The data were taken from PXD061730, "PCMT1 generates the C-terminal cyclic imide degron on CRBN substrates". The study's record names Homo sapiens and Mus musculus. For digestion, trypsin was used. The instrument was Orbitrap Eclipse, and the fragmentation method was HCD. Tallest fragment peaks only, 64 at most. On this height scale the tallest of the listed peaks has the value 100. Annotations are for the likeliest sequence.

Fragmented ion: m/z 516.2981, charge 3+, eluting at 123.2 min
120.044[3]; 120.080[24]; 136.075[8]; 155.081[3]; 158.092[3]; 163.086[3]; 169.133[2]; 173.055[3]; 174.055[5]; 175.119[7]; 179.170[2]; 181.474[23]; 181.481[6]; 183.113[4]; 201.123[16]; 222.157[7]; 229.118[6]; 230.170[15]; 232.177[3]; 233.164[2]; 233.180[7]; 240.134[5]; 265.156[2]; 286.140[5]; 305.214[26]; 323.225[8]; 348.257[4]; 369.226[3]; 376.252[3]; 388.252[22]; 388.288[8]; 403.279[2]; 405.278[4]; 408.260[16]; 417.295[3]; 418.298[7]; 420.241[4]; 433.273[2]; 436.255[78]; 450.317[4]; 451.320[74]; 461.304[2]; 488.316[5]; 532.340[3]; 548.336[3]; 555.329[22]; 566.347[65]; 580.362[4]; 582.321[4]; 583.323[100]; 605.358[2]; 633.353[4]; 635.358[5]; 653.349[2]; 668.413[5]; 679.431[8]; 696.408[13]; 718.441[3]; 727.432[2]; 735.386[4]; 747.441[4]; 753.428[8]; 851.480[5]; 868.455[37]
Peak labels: 451.32 = y1 +K[TMTpro] | 566.35 = y2 +D | 679.43 = y3 +L | 851.48 = y5 +GD | 436.26 = b1 +[TMTpro]-M | 583.32 = b2 +F | 696.41 = b3 +I | 753.43 = b4 +G | 868.46 = b5 +D | 548.34 = y2-H2O | 408.26 = a1 | 555.33 = a2 | 668.41 = a3 | 173.06 = internal GD | 201.12 = internal DL-CO | 229.12 = internal DL | 286.14 = internal IGD | 120.08 = imm(F) | 305.21 = whole tag
Leading candidate: [TMTpro]-MFIGDLDK[TMTpro] (0.99)
Chemical formula: C58[13C]14H117N11[15N]4O19S
Monoisotopic mass: 1545.8722 Da
Error: +0.2 ppm
Intensity explained: 69%
Cleavages seen: 7 of 7
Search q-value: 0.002
Order not shown by the fragments: none